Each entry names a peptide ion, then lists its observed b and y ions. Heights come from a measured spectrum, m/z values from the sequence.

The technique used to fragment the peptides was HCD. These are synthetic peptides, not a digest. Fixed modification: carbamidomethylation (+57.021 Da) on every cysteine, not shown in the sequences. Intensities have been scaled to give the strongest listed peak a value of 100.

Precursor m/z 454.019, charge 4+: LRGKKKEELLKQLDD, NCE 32
- 134.045, 100 (y1)
- 249.072, 27 (y2)
- 323.866, 9 (b8^3)
- 356.253, 19 (b6^2)
- 361.561, 18 (b9^3)
- 399.256, 8 (b10^3)
- 420.774, 11 (b7^2)
- 484.640, 30 (b12^3)
- 522.335, 23 (b13^3)
- 541.838, 81 (b9^2)
- 560.677, 29 (b14^3)
- 583.404, 12 (b5)
- 598.380, 74 (b10^2)
- 618.309, 23 (y5)
- 662.427, 37 (b11^2)
- 726.456, 14 (b12^2)

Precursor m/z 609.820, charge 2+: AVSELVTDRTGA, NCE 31
- 147.076, 2 (y2)
- 171.113, 56 (b2)
- 248.124, 3 (y3)
- 258.145, 18 (b3)
- 387.187, 21 (b4)
- 404.225, 15 (y4)
- 500.271, 11 (b5)
- 519.252, 17 (y5)
- 620.300, 100 (y6)
- 719.368, 99 (y7)
- 832.452, 61 (y8)
- 961.495, 20 (y9)
- 971.516, 4 (b9)
- 1048.527, 84 (y10)

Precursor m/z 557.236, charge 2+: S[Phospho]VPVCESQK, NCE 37
- 147.113, 11 (y1)
- 267.074, 1 (b2)
- 275.171, 6 (y2)
- 326.142, 1 (y5^2)
- 362.203, 17 (y3)
- 375.676, 1 (y6^2)
- 424.203, 100 (y7^2)
- 491.246, 10 (y4)
- 651.277, 93 (y5)
- 750.345, 49 (y6)
- 847.398, 76 (y7)

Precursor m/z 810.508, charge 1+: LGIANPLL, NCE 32
- 245.186, 14 (y2)
- 342.239, 100 (y3)
- 355.234, 53 (b4)
- 456.282, 32 (y4)
- 469.277, 34 (b5)
- 566.330, 25 (b6)
- 679.414, 10 (b7)
- 697.424, 5 (y7)